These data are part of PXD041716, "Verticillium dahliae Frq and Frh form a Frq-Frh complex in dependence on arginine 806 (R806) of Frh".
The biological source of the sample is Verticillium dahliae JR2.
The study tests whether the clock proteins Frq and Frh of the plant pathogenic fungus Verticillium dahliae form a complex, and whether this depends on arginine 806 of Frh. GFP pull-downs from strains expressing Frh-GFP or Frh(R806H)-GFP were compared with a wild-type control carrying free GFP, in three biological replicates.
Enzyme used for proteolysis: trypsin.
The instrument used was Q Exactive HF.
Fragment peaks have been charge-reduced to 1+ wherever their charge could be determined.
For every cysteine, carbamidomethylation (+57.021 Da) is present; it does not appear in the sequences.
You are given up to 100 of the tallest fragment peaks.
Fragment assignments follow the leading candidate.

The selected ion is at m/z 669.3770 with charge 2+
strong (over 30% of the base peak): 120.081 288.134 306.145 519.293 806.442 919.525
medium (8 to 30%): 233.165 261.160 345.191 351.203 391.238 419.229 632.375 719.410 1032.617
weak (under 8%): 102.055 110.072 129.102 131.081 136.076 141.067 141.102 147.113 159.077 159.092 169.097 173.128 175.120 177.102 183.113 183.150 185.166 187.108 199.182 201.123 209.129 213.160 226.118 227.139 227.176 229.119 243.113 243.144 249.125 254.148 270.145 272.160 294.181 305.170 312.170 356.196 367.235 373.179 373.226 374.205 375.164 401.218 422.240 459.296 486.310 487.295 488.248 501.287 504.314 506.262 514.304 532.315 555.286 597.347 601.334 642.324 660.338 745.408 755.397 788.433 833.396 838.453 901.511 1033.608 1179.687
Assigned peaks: 519.29 is y5 | 806.44 is y8 | 288.13 is b3-H2O | 120.08 is immonium F | 919.53 is y9 | 306.15 is b3 | 719.41 is y7 | 419.23 is b4 | 233.17 is internal FL-CO | 632.38 is y6 | 351.20 is y3 | 261.16 is internal FL | 1032.62 is y10 | 147.11 is y1 | 401.22 is b4-H2O | 201.12 is internal LS | 199.18 is internal LL-CO | 226.12 is internal PAG | 294.18 is y2 | 227.18 is internal LL | 514.30 is b5-H2O | 901.51 is y9-H2O | 129.10 is y1-H2O | 159.08 is b2 | 788.43 is y8-H2O | 169.10 is internal PA | 141.07 is b2-H2O | 422.24 is y4 | 601.33 is b6-H2O | 131.08 is a2 | 249.13 is internal TF | 173.13 is internal LS-CO | 183.11 is internal LS-H2O | 1179.69 is y11 | 141.10 is internal PA-CO | 532.32 is b5
Putative peptide: GTFLLSSLPAGFK - confident, 99%
PTMs: none; Molecular formula: C64H100N14O17; Monoisotopic mass: 1336.7391 Da; Precursor neutral mass: 1336.739 Da; Stretches of unproven order: G1-T2